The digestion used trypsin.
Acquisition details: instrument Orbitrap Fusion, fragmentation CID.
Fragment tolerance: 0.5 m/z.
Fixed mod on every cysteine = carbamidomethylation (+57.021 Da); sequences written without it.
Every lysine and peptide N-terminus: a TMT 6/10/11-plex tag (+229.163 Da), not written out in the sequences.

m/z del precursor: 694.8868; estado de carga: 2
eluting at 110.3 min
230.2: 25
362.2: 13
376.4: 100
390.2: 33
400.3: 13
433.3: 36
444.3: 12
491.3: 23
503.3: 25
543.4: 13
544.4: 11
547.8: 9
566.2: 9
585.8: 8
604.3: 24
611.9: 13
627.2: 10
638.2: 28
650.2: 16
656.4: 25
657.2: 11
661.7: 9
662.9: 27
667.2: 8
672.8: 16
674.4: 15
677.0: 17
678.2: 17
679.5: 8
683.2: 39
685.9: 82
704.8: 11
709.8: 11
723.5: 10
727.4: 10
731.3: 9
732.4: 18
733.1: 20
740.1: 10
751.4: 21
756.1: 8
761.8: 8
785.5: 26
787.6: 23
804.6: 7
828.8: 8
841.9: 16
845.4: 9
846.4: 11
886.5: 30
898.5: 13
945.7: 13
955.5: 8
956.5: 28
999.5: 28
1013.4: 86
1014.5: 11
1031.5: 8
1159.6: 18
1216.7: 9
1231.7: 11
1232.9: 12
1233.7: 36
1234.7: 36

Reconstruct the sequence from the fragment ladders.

Since the precursor at m/z 694.8868 has charge 2+, its neutral mass is 1387.759 Da.

The y series is read from the C-terminus and starts from water plus a proton (19.018):
y1 376.4: +357.4 = K(+229.16)
y2 491.3: +114.9 = D
y3 638.2: +146.9 = F
y4 785.5: +147.3 = F
y5 886.5: +101.0 = T
y6 999.5: +113.0 = L/I
What remains between the final y ion and the whole peptide (MH+)? 389.3 = C(+57.02) with the terminal +229.16

b ladder from the N-terminus, baseline proton = 1.007:
b1 390.2: +389.2 = C(+57.02) with the terminal +229.16
b2 503.3: +113.1 = L/I
b3 604.3: +101.0 = T
b4 751.4: +147.1 = F
b5 898.5: +147.1 = F
b6 1013.4: +114.9 = D
Last b ion to MH+ minus water: 357.4 = K(+229.16)

The sequence assigned to this spectrum is CLTFFDK, and its computed mass is 1387.758 Da. The steps do not tell L from I, so the letters chosen there are not shown by the ladders.

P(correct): 0.99
Annotation: 376.4: y1; 1013.4: b6; 685.9: p-18(2+); 390.2: b1; 886.5: y5; 999.5: y6; 638.2: y3; 785.5: y4; 503.3: b2; 604.3: b3; 491.3: y2; 751.4: b4; 898.5: b5; 362.2: a1; 1014.5: b6 13C